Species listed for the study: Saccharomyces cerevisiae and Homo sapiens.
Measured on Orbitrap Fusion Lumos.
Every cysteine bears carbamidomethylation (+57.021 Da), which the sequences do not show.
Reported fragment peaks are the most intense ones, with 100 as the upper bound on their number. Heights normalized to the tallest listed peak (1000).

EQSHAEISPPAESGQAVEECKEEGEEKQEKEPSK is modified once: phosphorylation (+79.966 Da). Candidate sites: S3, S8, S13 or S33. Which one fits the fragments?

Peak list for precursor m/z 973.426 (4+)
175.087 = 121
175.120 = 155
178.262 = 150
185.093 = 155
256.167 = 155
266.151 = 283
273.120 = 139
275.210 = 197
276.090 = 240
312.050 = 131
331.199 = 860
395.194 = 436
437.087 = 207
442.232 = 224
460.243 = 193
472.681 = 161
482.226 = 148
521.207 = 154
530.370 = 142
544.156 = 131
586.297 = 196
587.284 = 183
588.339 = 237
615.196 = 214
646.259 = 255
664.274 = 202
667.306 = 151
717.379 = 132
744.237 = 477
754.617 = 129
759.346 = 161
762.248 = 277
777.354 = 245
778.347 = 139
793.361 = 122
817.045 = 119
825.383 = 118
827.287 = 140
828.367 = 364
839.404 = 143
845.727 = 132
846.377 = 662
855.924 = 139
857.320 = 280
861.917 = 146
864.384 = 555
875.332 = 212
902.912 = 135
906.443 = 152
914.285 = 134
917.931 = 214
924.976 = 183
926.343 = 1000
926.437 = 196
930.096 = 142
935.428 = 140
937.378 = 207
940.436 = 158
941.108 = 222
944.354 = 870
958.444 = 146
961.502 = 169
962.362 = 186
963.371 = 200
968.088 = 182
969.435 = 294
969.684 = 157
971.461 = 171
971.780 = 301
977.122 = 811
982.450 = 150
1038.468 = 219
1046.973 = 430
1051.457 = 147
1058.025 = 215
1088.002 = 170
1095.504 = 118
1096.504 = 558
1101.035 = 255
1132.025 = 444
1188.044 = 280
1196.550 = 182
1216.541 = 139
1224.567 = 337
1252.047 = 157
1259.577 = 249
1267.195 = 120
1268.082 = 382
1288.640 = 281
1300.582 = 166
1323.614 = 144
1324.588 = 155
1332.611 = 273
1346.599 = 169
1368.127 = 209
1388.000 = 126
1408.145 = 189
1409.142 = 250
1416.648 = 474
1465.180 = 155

Modification site S3, peptide EQS[Phospho]HAEISPPAESGQAVEECKEEGEEKQEKEPSK. Compatible with b6 at 762.248 and b7 at 875.332: S3. Not compatible: S8. Checked against y26^3 at 977.122, y22^2 at 1268.082 and y25^2 at 1416.648: S3 fits, no fit for S13. S3, not S33, is consistent with y3 at 331.199, y26^3 at 977.122 and y18^2 at 1096.504.

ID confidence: confident, 99%
Peak labels: 185.093 internal SP, 266.151 internal PPA, 273.120 internal SGQ, 331.199 y3, 395.194 internal PPAE, 442.232 y4-18, 460.243 y4, 472.681 b8-18^2, 482.226 internal PPAES, 521.207 b9-18^2, 544.156 b4-18, 588.339 y5, 615.196 b5-18, 664.274 b6-98, 717.379 y6, 744.237 b6-18, 762.248 b6, 777.354 b7-98, 778.347 b7-98 isotope, 845.727 y22^3, 857.320 b7-18, 864.384 b8-98, 875.332 b7, 917.931 y15^2, 944.354 b8-18, 962.362 b8, 963.371 b8 isotope, 977.122 y26^3, 982.450 y16^2, 1038.468 y17-17^2, 1046.973 y17^2, 1088.002 y18-17^2, 1096.504 y18^2, 1132.025 y19^2, 1224.567 y21^2, 1259.577 y22-17^2, 1268.082 y22^2, 1288.640 y11, 1323.614 y23-18^2, 1332.611 y23^2, 1368.127 y24^2, 1408.145 y25-17^2, 1416.648 y25^2, 1465.180 y26^2